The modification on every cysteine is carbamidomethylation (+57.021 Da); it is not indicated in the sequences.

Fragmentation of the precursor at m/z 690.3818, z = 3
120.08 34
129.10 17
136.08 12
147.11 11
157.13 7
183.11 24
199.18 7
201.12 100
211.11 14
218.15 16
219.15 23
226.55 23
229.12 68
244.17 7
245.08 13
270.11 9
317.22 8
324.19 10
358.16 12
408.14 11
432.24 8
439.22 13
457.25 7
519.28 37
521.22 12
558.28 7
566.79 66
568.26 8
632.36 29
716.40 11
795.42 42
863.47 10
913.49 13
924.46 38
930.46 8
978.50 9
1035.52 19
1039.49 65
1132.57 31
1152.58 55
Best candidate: LLGMNKDGTLIPSAATEIPK, weak
Identified fragments:
120.08 34 unassigned
129.10 17 y1-18
136.08 12 unassigned
147.11 11 y1
157.13 7 unassigned
183.11 24 unassigned
199.18 7 a2
201.12 100 unassigned
211.11 14 unassigned
218.15 16 unassigned
219.15 23 unassigned
226.55 23 unassigned
229.12 68 unassigned
244.17 7 y2
245.08 13 unassigned
270.11 9 unassigned
317.22 8 unassigned
324.19 10 unassigned
358.16 12 unassigned
408.14 11 unassigned
432.24 8 unassigned
439.22 13 unassigned
457.25 7 y9(2+)
519.28 37 unassigned
521.22 12 unassigned
558.28 7 unassigned
566.79 66 unassigned
568.26 8 unassigned
632.36 29 unassigned
716.40 11 unassigned
795.42 42 unassigned
863.47 10 unassigned
913.49 13 y9
924.46 38 unassigned
930.46 8 b9
978.50 9 unassigned
1035.52 19 unassigned
1039.49 65 unassigned
1132.57 31 unassigned
1152.58 55 unassigned

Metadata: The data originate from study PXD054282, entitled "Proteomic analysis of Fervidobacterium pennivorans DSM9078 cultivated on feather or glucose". The material is from Fervidobacterium pennivorans DSM 9078. Conditions of this sample: strain: DSM 9078; genome: CP003260. Proteins were proteolysed with trypsin. Instrument of acquisition: Orbitrap Exploris 480.